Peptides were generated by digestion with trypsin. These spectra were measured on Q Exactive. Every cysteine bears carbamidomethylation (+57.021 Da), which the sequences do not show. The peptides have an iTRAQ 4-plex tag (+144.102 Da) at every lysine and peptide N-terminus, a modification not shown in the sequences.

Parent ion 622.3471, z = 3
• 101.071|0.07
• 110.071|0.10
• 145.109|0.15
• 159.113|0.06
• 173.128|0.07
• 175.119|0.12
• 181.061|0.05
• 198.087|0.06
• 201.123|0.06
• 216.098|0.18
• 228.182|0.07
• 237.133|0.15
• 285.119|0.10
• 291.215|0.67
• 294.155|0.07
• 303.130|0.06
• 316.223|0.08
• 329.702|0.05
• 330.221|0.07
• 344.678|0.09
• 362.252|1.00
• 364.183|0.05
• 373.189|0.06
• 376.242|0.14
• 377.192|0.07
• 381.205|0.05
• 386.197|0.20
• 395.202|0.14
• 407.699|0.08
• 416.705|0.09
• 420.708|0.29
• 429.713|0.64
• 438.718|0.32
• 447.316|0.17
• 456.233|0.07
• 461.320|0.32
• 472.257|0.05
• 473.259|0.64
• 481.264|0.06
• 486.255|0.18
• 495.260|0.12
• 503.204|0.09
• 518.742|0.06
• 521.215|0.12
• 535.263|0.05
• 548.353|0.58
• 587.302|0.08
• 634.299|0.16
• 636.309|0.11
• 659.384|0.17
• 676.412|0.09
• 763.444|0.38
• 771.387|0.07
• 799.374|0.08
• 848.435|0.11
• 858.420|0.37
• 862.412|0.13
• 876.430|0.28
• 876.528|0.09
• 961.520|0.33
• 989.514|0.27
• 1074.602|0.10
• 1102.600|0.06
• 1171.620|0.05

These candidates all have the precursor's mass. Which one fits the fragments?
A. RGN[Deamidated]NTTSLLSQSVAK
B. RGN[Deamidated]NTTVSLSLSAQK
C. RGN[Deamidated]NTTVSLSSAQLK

Select A (RGN[Deamidated]NTTSLLSQSVAK). Matched b and y ions: 18 for A, 7 for B and 7 for C.

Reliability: near certain, 98%
Annotation: {"101.071": "immonium Q", "145.109": "intact tag", "173.128": "internal SL-CO", "198.087": "internal NT-H2O", "201.123": "internal SL", "216.098": "internal NT", "237.133": "b3(2+)", "285.119": "internal SQS-H2O", "291.215": "y1", "294.155": "b4(2+)", "303.130": "internal SQS", "329.702": "y5-H2O(2+)", "344.678": "b5(2+)", "362.252": "y2", "386.197": "b6-H2O(2+)", "395.202": "b6(2+)", "429.713": "b7-H2O(2+)", "438.718": "b7(2+)", "456.233": "b3-NH3", "461.320": "y3", "473.259": "b3", "486.255": "b8-H2O(2+)", "495.260": "b8(2+)", "548.353": "y4", "587.302": "b4", "659.384": "y5-NH3", "676.412": "y5", "763.444": "y6", "771.387": "b6-H2O", "848.435": "a7", "858.420": "b7-H2O", "876.430": "b7", "876.528": "y7", "961.520": "a8", "989.514": "b8", "1074.602": "a9", "1102.600": "b9", "1171.620": "b10-H2O"}